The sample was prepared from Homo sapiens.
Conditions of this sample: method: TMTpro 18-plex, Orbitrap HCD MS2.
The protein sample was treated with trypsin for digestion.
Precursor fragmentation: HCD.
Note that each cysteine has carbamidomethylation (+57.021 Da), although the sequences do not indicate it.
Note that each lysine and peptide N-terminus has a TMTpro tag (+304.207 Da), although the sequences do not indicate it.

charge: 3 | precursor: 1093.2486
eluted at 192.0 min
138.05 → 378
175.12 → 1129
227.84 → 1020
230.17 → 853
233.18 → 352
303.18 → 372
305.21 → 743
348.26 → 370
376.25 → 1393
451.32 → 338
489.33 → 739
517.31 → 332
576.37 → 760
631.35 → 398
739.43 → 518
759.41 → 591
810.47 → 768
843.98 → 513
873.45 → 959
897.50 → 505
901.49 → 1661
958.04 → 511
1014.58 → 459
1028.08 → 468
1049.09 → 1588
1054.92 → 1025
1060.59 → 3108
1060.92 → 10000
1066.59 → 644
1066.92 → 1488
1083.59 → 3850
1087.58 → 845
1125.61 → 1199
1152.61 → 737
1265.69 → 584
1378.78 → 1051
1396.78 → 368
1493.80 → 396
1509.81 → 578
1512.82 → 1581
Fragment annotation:
y1 175.12
y2 303.18
y4 517.31
y5 631.35
y6 759.41
y7 873.45
y9 1083.59
b1 376.25
b2 489.33
b3 576.37
b4 739.43
b5 810.47
b6 897.50
b8 1125.61
b10++ 843.98
b11++ 901.49
b12++ 958.04
b13++ 1014.58
y10-H3PO4 1152.61
y11-H3PO4 1265.69
y12-H3PO4 1378.78
y13-H3PO4 1493.80
y15-H3PO4++ 1028.08
b14-H3PO4++ 1049.09
a1 348.26
parent-H3PO4+++ 1060.59
parent-NH3+++ 1087.58
tag ion 305.21
parent-H3PO4+++ isotope 1060.92
Interpretation: ALSYASLDKEDLLS(+79.97)PINQNTLQR (prob. 99%)
Formula: C128[13C]14H236N33[15N]4O48P; Matched intensity: 81%; Bond coverage: 18 of 22; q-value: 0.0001; Stretches of unproven order: L7-D8, K9-E10, P15-I16, T20-L21